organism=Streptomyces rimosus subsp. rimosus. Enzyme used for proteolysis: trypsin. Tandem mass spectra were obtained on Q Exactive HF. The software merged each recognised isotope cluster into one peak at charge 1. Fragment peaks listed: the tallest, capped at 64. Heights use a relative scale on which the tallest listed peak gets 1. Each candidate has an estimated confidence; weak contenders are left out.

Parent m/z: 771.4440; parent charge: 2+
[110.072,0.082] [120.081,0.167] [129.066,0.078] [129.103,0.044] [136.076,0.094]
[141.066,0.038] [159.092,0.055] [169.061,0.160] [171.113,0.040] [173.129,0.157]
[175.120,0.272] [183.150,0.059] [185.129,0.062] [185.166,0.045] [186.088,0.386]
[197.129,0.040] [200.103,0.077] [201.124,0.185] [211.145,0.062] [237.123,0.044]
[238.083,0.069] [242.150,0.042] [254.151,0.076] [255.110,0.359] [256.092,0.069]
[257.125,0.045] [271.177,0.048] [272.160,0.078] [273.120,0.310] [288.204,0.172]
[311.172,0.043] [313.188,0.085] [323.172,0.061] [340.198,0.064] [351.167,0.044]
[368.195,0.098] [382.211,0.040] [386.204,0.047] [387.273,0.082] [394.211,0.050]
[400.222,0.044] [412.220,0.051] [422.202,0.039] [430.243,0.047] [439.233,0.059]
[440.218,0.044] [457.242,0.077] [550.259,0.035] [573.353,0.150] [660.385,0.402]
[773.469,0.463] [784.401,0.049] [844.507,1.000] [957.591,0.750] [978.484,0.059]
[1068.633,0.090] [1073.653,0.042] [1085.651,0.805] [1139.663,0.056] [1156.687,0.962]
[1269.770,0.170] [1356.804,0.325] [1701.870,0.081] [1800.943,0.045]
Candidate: GQSLAQLALSWVLR - 0.99
PTMs: none
Molecular formula: C70H116N20O19
Monoisotopic mass: 1540.8726 Da
Mass error: +0.6 ppm
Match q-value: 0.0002
Protein's organism: Streptomyces rimosus
Neutral mass: 1540.873 Da
Residues whose order the peaks leave open: G1-Q2
Identified fragments:
[110.072,0.082][unassigned] [120.081,0.167][unassigned] [129.066,0.078][unassigned] [129.103,0.044][unassigned] [136.076,0.094][unassigned]
[141.066,0.038][unassigned] [159.092,0.055][Imm-W] [169.061,0.160][b2-NH3] [171.113,0.040][unassigned] [173.129,0.157][int(SL-CO)]
[175.120,0.272][y1] [183.150,0.059][unassigned] [185.129,0.062][int(LA)] [185.166,0.045][unassigned] [186.088,0.386][b2]
[197.129,0.040][unassigned] [200.103,0.077][int(AQ)] [201.124,0.185][int(SL)] [211.145,0.062][unassigned] [237.123,0.044][unassigned]
[238.083,0.069][unassigned] [242.150,0.042][int(QL)] [254.151,0.076][int(SLA-H2O)] [255.110,0.359][b3-H2O] [256.092,0.069][b3-NH3]
[257.125,0.045][unassigned] [271.177,0.048][y2-NH3] [272.160,0.078][int(SLA)] [273.120,0.310][b3] [288.204,0.172][y2]
[311.172,0.043][unassigned] [313.188,0.085][int(LAQ)] [323.172,0.061][unassigned] [340.198,0.064][unassigned] [351.167,0.044][unassigned]
[368.195,0.098][b4-H2O] [382.211,0.040][unassigned] [386.204,0.047][b4] [387.273,0.082][y3] [394.211,0.050][unassigned]
[400.222,0.044][int(QSLA)] [412.220,0.051][unassigned] [422.202,0.039][unassigned] [430.243,0.047][unassigned] [439.233,0.059][b5-H2O]
[440.218,0.044][b5-NH3] [457.242,0.077][b5] [550.259,0.035][unassigned] [573.353,0.150][y4] [660.385,0.402][y5]
[773.469,0.463][y6] [784.401,0.049][unassigned] [844.507,1.000][y7] [957.591,0.750][y8] [978.484,0.059][unassigned]
[1068.633,0.090][y9-NH3] [1073.653,0.042][unassigned] [1085.651,0.805][y9] [1139.663,0.056][y10-NH3] [1156.687,0.962][y10]
[1269.770,0.170][y11] [1356.804,0.325][y12] [1701.870,0.081][unassigned] [1800.943,0.045][unassigned]